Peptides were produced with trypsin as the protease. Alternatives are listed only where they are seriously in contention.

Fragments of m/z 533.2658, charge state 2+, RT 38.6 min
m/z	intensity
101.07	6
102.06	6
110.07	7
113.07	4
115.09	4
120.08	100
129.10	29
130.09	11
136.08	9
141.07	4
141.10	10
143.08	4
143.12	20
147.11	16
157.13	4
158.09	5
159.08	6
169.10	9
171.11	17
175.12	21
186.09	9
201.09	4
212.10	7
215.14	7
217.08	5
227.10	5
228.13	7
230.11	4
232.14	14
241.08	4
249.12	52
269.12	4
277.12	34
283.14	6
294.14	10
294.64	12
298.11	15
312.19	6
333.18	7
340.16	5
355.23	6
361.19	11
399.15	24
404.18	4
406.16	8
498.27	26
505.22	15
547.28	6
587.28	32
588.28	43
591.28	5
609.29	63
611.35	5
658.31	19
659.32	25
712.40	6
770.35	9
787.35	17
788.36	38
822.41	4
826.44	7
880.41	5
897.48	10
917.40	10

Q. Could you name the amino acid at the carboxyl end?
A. Lysine (K)

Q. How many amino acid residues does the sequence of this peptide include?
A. It has 10 residues.

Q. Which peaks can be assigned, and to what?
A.
- 147.11: y1 +K
- 298.11: y2 +C(triox)
- 399.15: y3 +T
- 609.29: y5 +PI
- 171.11: b2 +VA
- 228.13: b3 +G
- 129.10: y1-18
- 130.09: y1-17
- 591.28: y5-18
- 143.12: a2
- 101.07: imm. Q

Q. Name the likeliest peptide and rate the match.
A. VAGTQPITC(triox)K - 90%

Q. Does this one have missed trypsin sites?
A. Missed cleavages: none.

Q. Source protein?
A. Myosin light chain kinase, smooth muscle (Mylk, Q6PDN3), residues 1283 to 1292.

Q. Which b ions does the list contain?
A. b2 and b3.

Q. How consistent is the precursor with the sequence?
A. The theoretical value, m/z 533.2659, yields a relative error of -0.2 ppm.